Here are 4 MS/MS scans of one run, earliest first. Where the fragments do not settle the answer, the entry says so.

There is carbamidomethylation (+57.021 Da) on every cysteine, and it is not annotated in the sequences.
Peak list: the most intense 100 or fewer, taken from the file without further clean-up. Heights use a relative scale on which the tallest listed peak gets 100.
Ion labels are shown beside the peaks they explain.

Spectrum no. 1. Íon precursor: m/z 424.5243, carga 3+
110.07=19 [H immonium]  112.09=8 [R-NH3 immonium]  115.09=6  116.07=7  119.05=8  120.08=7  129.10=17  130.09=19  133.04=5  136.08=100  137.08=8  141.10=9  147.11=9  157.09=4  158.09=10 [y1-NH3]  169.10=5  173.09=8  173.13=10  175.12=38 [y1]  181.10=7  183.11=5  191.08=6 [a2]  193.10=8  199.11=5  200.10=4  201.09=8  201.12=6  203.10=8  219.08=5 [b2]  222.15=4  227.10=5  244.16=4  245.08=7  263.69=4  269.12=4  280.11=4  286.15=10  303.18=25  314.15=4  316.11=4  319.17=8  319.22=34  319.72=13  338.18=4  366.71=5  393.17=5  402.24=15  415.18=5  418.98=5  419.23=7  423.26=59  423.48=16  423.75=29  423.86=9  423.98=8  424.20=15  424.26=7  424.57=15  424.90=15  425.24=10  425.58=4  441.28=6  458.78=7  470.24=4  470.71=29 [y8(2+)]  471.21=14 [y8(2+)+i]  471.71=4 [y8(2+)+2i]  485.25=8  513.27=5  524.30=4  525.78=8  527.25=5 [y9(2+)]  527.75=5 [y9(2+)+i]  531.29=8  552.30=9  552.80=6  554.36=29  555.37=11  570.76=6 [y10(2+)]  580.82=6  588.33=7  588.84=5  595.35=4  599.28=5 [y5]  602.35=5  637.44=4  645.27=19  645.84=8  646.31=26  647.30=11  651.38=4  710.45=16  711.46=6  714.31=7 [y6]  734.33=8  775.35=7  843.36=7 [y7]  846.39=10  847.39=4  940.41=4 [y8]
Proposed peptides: {"MSLPEDEGHTR": "99%"}
Chemical formula: C51H82N16O20S | Calculated mass: 1270.5612 Da | Bonds covered: 7 of 10 | Species: Homo sapiens

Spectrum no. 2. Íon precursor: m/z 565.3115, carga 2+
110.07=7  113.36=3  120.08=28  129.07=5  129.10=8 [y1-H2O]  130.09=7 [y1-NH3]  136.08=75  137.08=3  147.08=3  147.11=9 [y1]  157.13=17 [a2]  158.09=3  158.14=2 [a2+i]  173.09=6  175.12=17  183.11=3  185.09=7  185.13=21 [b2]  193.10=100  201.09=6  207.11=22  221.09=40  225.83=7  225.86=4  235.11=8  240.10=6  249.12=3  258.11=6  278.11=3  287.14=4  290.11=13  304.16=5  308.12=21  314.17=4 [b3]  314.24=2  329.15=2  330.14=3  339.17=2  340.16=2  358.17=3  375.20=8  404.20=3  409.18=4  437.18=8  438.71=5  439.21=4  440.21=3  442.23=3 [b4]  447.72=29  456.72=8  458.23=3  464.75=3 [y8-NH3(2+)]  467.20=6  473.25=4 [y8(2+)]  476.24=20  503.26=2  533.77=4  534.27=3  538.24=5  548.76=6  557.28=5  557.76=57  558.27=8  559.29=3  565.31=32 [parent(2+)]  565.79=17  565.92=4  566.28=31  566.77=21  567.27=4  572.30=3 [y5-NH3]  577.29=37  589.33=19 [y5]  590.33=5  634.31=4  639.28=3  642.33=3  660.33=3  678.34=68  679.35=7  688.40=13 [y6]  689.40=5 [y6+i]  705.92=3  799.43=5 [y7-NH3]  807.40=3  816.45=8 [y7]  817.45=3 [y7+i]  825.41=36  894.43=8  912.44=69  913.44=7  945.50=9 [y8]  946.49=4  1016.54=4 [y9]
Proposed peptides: {"LAEQVTNNLK": "90%"}
Chemical formula: C48H84N14O17 | Calculated mass: 1128.6139 Da | Bonds covered: 6 of 9 | Species: Homo sapiens

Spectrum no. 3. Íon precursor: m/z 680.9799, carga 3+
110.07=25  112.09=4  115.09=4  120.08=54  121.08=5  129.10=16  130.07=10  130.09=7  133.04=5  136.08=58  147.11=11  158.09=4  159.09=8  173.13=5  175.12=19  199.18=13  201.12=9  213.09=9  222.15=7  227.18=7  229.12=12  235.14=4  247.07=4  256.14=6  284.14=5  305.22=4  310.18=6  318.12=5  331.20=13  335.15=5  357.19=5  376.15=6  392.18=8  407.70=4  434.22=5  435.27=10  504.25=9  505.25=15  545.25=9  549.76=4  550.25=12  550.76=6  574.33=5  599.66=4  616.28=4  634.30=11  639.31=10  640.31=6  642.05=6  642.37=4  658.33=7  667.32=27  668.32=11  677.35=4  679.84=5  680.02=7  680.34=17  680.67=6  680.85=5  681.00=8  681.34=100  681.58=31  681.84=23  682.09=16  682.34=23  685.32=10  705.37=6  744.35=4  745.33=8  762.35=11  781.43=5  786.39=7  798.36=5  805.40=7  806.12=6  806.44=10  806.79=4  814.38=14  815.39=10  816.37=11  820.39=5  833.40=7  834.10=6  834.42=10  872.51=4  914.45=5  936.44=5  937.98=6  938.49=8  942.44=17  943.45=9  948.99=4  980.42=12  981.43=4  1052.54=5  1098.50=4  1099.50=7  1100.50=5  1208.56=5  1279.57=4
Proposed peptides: no confident match

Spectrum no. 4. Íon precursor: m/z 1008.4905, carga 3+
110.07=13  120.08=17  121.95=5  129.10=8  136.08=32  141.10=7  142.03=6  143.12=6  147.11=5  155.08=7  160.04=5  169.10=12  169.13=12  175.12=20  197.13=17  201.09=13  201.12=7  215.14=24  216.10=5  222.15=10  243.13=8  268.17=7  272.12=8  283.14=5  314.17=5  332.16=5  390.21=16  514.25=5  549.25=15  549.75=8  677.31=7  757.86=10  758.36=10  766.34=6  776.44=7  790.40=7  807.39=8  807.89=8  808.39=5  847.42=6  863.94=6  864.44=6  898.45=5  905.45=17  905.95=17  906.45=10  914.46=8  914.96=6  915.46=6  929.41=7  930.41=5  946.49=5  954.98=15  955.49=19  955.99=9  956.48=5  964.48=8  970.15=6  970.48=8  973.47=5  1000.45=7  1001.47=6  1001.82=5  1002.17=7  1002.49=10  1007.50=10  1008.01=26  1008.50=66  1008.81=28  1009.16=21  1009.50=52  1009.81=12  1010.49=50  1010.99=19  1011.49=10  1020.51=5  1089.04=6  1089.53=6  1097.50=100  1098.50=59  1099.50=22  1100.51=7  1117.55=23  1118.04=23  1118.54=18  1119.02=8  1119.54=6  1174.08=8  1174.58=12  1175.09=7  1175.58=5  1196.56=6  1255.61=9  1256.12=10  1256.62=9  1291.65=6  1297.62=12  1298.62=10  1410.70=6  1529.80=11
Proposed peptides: none found

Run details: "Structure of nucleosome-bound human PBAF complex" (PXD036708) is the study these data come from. This sample is of Homo sapiens origin. Recorded for this sample: strain: Expi293F; material: purified recombinant PBAF complex bound to acetylated nucleosome; treatment: DSS cross-linking with ADP-BeF3. Protease used: trypsin. MS instrument: Q Exactive | fragmentation: HCD.